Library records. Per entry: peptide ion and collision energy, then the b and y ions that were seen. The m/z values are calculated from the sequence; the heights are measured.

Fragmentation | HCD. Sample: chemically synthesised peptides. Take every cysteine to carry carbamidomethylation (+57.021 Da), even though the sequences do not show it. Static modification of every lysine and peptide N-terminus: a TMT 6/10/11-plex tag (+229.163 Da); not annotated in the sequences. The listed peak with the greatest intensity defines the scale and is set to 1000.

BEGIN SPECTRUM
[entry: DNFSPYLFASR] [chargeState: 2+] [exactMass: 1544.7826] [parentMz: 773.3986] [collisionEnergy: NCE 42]
mass/charge | INTENSITY | Annotation
175.119 | 980 | y(1)
262.151 | 170 | y(2)
333.188 | 210 | y(3)
345.197 | 940 | b(1)
459.240 | 800 | b(2)
480.257 | 190 | y(4)
593.341 | 130 | y(5)
606.308 | 590 | b(3)
693.341 | 1000 | b(4)
756.404 | 50 | y(6)
790.393 | 60 | b(5)
853.457 | 300 | y(7)
940.489 | 120 | y(8)
953.457 | 510 | b(6)
1066.541 | 110 | b(7)
1087.557 | 60 | y(9)
1201.600 | 280 | y(10)
END SPECTRUM

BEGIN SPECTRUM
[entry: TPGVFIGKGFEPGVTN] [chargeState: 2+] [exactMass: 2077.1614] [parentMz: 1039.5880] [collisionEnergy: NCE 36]
mass/charge | INTENSITY | Annotation
133.061 | 30 | y(1)
234.108 | 90 | y(2)
331.218 | 1000 | b(1)
333.177 | 10 | y(3)
485.292 | 90 | b(3)
487.251 | 220 | y(5)
584.361 | 150 | b(4)
629.900 | 80 | b(8)++
658.411 | 60 | b(9)++
731.429 | 140 | b(5)
731.945 | 100 | b(10)++
796.466 | 320 | b(11)++
844.513 | 70 | b(6)
844.992 | 30 | b(12)++
873.503 | 130 | b(13)++
901.534 | 30 | b(7)
923.037 | 80 | b(14)++
973.561 | 40 | b(15)++
1177.641 | 20 | y(9)
1234.663 | 60 | y(10)
1258.792 | 10 | b(8)
1315.814 | 10 | b(9)
1347.747 | 10 | y(11)
1591.925 | 10 | b(11)
END SPECTRUM

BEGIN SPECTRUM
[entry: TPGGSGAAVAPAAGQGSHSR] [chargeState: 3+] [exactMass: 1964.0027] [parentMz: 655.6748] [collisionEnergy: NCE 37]
mass/charge | INTENSITY | Annotation
175.119 | 71 | y(1)
262.151 | 89 | y(2)
331.218 | 321 | b(1)
364.675 | 54 | y(7)++
399.210 | 71 | y(3)
400.194 | 143 | y(8)++
435.712 | 107 | y(9)++
484.239 | 929 | y(10)++
486.242 | 54 | y(4)
519.757 | 143 | y(11)++
542.314 | 54 | b(4)
543.263 | 196 | y(5)
569.292 | 18 | y(12)++
629.346 | 36 | b(5)
671.322 | 71 | y(6)
686.367 | 464 | b(6)
728.343 | 304 | y(7)
757.404 | 446 | b(7)
799.381 | 286 | y(8)
828.441 | 910 | b(8)
870.418 | 196 | y(9)
927.510 | 214 | b(9)
967.470 | 1000 | y(10)
998.547 | 179 | b(10)
1038.508 | 214 | y(11)
1137.576 | 18 | y(12)
END SPECTRUM

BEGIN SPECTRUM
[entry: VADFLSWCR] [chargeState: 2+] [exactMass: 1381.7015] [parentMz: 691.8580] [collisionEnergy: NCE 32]
mass/charge | INTENSITY | Annotation
175.119 | 300 | y(1)
329.239 | 400 | b(1)
335.150 | 50 | y(2)
400.276 | 140 | b(2)
515.303 | 930 | b(3)
521.229 | 60 | y(3)
608.261 | 100 | y(4)
662.371 | 260 | b(4)
721.345 | 80 | y(5)
775.455 | 310 | b(5)
862.487 | 460 | b(6)
868.413 | 1000 | y(6)
983.440 | 170 | y(7)
1048.567 | 90 | b(7)
1054.477 | 570 | y(8)
1208.597 | 150 | b(8)
END SPECTRUM

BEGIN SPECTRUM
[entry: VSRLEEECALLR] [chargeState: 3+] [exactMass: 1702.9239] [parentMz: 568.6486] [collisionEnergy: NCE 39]
mass/charge | INTENSITY | Annotation
175.119 | 1000 | y(1)
286.690 | 230 | b(3)++
288.203 | 150 | y(2)
316.681 | 20 | y(5)++
329.239 | 190 | b(1)
343.232 | 10 | b(4)++
381.202 | 20 | y(6)++
401.287 | 140 | y(3)
407.753 | 190 | b(5)++
416.271 | 70 | b(2)
472.274 | 110 | b(6)++
536.795 | 350 | b(7)++
616.811 | 660 | b(8)++
632.355 | 370 | y(5)
644.838 | 20 | y(10)++
652.329 | 880 | b(9)++
688.354 | 80 | y(11)++
708.871 | 420 | b(10)++
761.397 | 230 | y(6)
765.413 | 160 | b(11)++
890.440 | 190 | y(7)
1019.483 | 90 | y(8)
1072.584 | 10 | b(7)
1132.567 | 70 | y(9)
1232.614 | 20 | b(8)
1303.651 | 30 | b(9)
END SPECTRUM